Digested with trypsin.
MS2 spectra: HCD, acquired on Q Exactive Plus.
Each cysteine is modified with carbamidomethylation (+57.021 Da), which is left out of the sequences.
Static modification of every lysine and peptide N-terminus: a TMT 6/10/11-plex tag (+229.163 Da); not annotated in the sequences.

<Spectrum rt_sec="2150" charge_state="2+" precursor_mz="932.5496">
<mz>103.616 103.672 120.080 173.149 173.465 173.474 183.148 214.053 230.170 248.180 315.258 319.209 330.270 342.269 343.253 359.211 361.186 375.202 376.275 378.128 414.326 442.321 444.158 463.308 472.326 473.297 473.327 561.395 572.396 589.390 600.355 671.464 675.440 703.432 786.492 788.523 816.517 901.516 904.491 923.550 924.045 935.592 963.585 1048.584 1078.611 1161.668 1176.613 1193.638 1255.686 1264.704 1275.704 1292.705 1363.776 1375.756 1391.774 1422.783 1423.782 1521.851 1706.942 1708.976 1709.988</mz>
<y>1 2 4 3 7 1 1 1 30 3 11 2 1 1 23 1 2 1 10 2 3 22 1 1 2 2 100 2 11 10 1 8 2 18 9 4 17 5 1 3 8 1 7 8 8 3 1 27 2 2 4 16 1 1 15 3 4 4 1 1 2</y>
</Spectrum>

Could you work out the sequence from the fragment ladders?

The precursor m/z of 932.5496 at charge 2+ translates to a neutral mass of 1863.085 Da.

From a start of water plus a proton (19.018), the y ions read from the C-terminal end:
y1 376.275: +357.257 = K(+229.16)
y2 473.327: +97.052 = P
y3 572.396: +99.069 = V
y4 671.464: +99.068 = V
y5 786.492: +115.028 = D
y6 901.516: +115.024 = D
y7 1048.584: +147.068 = F
y8 1161.668: +113.084 = L/I
y9 1275.704: +114.036 = N
y10 1422.783: +147.079 = F
y11 1521.851: +99.068 = V
How far from the last y ion to MH+? 342.24 = L/I with the terminal +229.16

Stepping through the b ions from the N-terminus, beginning from a proton (1.007):
b1 343.253: +342.246 = L/I with the terminal +229.16
b2 442.321: +99.068 = V
b3 589.390: +147.069 = F
b4 703.432: +114.042 = N
b5 816.517: +113.085 = L/I
b6 963.585: +147.068 = F
b7 1078.611: +115.026 = D
b8 1193.638: +115.027 = D
b9 1292.705: +99.067 = V
b10 1391.774: +99.069 = V
Remaining mass between the last b ion and MH+ - H2O: 454.31 = a gap that could be K(+229.16) + P

The peptide in the match is IVFNLFDDVVPK, at 1863.091 Da by calculation. Telling L from I takes more than these masses.

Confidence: firm
Peak labels: 376.275: y1 | 473.327: y2 | 572.396: y3 | 671.464: y4 | 786.492: y5 | 901.516: y6 | 1048.584: y7 | 1161.668: y8 | 1275.704: y9 | 1422.783: y10 | 1521.851: y11 | 343.253: b1 | 442.321: b2 | 589.390: b3 | 703.432: b4 | 816.517: b5 | 963.585: b6 | 1078.611: b7 | 1193.638: b8 | 1292.705: b9 | 1391.774: b10 | 1176.613: b8-NH3 | 315.258: a1 | 414.326: a2 | 561.395: a3 | 675.440: a4 | 788.523: a5 | 935.592: a6 | 1264.704: a9 | 1363.776: a10 | 923.550: prec-H2O++ | 924.045: prec-NH3++ | 361.186: internal VFN | 375.202: internal FNL | 378.128: internal FDD | 120.080: imm(F) | 230.170: tag ion | 1423.782: y10 iso1